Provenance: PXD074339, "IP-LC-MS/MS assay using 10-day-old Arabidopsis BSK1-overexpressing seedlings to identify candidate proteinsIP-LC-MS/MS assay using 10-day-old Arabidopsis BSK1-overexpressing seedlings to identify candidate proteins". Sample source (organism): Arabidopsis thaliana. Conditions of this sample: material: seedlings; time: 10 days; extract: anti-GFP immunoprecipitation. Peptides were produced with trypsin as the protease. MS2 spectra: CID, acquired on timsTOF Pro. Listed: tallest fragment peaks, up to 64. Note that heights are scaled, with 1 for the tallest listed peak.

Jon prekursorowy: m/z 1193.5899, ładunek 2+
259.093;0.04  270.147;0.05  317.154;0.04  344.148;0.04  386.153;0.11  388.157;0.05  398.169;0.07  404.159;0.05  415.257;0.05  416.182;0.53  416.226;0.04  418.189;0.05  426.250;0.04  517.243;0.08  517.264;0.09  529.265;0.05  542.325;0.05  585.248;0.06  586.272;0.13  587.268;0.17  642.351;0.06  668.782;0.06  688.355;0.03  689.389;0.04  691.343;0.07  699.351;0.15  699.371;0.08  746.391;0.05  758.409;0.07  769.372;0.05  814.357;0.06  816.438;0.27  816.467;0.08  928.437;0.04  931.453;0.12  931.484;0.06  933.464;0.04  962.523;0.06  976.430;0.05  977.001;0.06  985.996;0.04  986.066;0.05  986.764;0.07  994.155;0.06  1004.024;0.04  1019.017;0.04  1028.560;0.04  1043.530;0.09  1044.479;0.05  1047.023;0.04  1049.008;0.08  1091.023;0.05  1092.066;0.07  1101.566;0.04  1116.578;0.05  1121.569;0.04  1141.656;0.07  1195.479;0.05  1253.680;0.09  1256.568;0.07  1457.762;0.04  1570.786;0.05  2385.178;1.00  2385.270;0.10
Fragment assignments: y4 416.182, y5 +L 529.265, y7 +KT 758.409, y15 1570.786, b3 +(cam)-VSC(cam) 404.159, b4 +L 517.243, b7 +SIV 816.438, b8 +D 931.453, b18++ 985.996, y4-H2O 398.169, b3-H2O 386.153, b5-H2O 586.272, b6-H2O 699.351, b18-H2O++ 977.001
Candidate sequences: {"(cam)-VSC(cam)LSIVDPGDSDIIKTLPGDQ": "40%"}
Neutral mass: 2385.165 Da